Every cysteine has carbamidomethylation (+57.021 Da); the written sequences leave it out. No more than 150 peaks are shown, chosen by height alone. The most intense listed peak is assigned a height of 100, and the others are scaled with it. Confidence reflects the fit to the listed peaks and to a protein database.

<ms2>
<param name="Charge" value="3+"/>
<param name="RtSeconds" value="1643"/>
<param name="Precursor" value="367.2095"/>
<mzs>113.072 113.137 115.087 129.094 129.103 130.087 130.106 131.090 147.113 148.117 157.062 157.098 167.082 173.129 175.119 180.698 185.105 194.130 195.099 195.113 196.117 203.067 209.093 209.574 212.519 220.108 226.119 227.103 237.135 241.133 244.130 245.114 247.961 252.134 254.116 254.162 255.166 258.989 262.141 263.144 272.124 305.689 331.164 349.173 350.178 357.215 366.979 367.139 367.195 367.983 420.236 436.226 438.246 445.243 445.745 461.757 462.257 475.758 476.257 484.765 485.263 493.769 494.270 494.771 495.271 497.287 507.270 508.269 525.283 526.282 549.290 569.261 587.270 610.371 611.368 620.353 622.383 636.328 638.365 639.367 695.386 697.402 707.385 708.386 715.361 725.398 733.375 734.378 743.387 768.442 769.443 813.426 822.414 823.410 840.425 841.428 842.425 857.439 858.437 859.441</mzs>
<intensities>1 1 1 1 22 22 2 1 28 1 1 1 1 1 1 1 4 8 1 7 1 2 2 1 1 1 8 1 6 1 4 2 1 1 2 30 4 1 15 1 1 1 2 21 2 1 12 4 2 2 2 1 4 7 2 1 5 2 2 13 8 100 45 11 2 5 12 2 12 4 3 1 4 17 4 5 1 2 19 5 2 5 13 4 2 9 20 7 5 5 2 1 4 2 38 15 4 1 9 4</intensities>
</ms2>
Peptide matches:
* LPRPSSLSDK (confidence 99%)
Calculated mass: 1098.6033 Da
Cleavages seen: 9 of 9
Source protein: Fermitin family homolog 3 (FERMT3, Q86UX7)
Observed mass: 1098.607 Da
Ion assignments:
493.769	y9^2+
494.270	y9^2+ isotope
254.162	PR internal
147.113	y1
129.103	y1-18
130.087	y1-17
349.173	y3
733.375	y7
638.365	b6
610.371	a6
262.141	y2
484.765	y9-18^2+
525.283	PRPSS internal
494.771	y9^2+ 2nd isotope
485.263	y9-18^2+ isotope
445.243	y8^2+
734.378	y7 isotope
462.257	y4
639.367	b6 isotope
620.353	b6-18
611.368	a6 isotope
526.282	PRPSS internal isotope
587.270	PSSLSD internal
438.246	PRPS internal
255.166	PR internal isotope
244.130	y2-18
549.290	y5
350.178	y3 isotope
445.745	y8^2+ isotope
495.271	y9^2+ 3rd isotope
331.164	y3-18
715.361	y7-18
245.114	y2-17
130.106	y1-18 isotope
203.067	SD internal
636.328	y6
254.116	PSS-18 internal
263.144	y2 isotope
272.124	PSS internal
131.090	y1-17 isotope
148.117	y1 isotope

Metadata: Origin (species): Homo sapiens. The digest was prepared with trypsin. Precursors were fragmented using HCD.